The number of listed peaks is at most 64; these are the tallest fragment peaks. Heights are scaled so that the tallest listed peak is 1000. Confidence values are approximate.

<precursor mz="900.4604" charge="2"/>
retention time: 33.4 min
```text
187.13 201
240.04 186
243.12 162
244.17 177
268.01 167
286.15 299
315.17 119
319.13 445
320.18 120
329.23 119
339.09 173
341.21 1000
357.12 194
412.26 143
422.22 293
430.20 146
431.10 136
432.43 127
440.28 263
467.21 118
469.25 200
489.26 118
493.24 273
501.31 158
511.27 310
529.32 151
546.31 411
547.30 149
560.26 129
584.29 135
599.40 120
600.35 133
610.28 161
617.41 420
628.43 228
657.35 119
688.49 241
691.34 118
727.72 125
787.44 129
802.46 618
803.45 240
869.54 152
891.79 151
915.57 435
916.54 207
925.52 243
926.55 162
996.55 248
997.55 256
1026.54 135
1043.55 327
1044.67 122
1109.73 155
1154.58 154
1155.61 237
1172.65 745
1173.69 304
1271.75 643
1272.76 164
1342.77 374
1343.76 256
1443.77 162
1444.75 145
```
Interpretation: EGVATAVEQINAAGGIN(+0.98)GK
Confidence: fairly high
Modifications: deamidation on N17 | Matched intensity: 63% | Cleavages seen: 15 of 18 | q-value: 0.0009 | Order not fixed by the main ion series: E1-G2, N17-K19
Ions assigned: 319.13 -> y3, 432.43 -> y4, 489.26 -> y5, 546.31 -> y6, 617.41 -> y7, 688.49 -> y8, 802.46 -> y9, 915.57 -> y10, 1043.55 -> y11, 1172.65 -> y12, 1271.75 -> y13, 1342.77 -> y14, 1443.77 -> y15, 187.13 -> b2, 286.15 -> b3, 357.12 -> b4, 529.32 -> b6, 628.43 -> b7, 599.40 -> y7-H2O, 1026.54 -> y11-NH3, 1155.61 -> y12-NH3, 440.28 -> b5-H2O, 511.27 -> b6-H2O, 329.23 -> a4, 430.20 -> a5, 501.31 -> a6, 600.35 -> a7 or y7-NH3, 891.79 -> prec-H2O²⁺, 547.30 -> y6+i, 803.45 -> y9+i, 916.54 -> y10+i, 1044.67 -> y11+i, 1173.69 -> y12+i, 1272.76 -> y13+i, 1343.76 -> y14+i, 1444.75 -> y15+i

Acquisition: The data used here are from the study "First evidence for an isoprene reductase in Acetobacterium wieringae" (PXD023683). The sample: organism: enrichment culture (Acetobacterium wieringae and Comamonas sp.); material: cells; medium: H2/bicarbonate minimal medium; treatment: no isoprene; time: 10 days. The digestion used trypsin. These are HCD spectra acquired on Orbitrap Fusion Lumos. Low-resolution MS/MS; allow 0.5 m/z on fragment masses.